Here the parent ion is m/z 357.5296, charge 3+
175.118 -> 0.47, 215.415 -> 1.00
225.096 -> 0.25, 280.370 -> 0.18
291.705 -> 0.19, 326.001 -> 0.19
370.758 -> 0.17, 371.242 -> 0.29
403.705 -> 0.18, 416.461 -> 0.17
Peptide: SHFGASLPVR [90%]
Mods: none
Calculated monoisotopic mass: 1069.5669 Da
Intensity explained: 33%
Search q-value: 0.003
Taxon: Mycobacterium tuberculosis
Order taken from the database: S1-H2, F3-L7, P8-V9
Peak identities:
175.118	y_1
225.096	b_2
371.242	y_3

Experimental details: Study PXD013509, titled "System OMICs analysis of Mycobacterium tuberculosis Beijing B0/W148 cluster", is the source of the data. Species of origin: Mycobacterium tuberculosis. Cells grown statically in Middlebrook 7H9 with OADC, bead-beating lysis, SDS/DTT, 1D SDS-PAGE, in-gel trypsin digestion (fractionated or total load), C18 cleanup; nano-LC C18 with Q Exactive HF, data-dependent top-25 HCD. Sample conditions: material: cells; medium: Middlebrook 7H9 with OADC; extract: whole-cell lysate, in-gel trypsin digest. Enzyme: trypsin.